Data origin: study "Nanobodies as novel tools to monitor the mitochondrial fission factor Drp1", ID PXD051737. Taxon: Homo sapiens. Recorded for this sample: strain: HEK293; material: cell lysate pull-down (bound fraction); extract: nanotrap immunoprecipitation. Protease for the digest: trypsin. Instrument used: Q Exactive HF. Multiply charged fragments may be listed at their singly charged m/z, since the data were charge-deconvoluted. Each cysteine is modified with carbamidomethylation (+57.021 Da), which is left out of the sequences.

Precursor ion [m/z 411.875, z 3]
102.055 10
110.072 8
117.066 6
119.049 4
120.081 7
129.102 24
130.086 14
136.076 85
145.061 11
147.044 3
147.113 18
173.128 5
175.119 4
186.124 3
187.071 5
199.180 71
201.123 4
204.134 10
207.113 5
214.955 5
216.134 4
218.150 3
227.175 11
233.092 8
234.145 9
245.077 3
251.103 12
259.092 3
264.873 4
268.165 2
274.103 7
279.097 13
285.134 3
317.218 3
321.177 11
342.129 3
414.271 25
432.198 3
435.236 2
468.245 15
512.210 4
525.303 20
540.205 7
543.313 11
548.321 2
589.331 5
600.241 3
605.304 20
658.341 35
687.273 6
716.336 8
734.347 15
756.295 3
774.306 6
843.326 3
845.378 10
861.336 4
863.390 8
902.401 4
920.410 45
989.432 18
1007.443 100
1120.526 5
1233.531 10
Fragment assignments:
- 102.06: immonium E
- 110.07: immonium H
- 117.07: internal-SG-CO
- 120.08: immonium F
- 129.10: y1-H2O
- 130.09: y1-NH3
- 145.06: internal-SG
- 147.11: y1
- 173.13: internal-IS-CO
- 187.07: internal-GE
- 199.18: a2
- 201.12: internal-IS
- 216.13: y2-H2O
- 227.18: b2
- 234.15: y2
- 259.09: internal-EE
- 274.10: internal-SGE
- 285.13: internal-HF
- 321.18: y3
- 432.20: y7 2+
- 468.25: y4
- 605.30: y5
- 716.34: y6-H2O
- 734.35: y6
- 845.38: y7-H2O
- 863.39: y7
- 902.40: y8-H2O
- 920.41: y8
- 989.43: y9-H2O
- 1007.44: y9
- 1120.53: y10
First choice: LISGEEHFSSK (almost certain)
Modified residues: none
Chemical formula: C54H84N14O19
Intensity explained: 60%
Bond coverage: 10 of 10
Taxon: Homo sapiens
Neutral mass: 1232.603 Da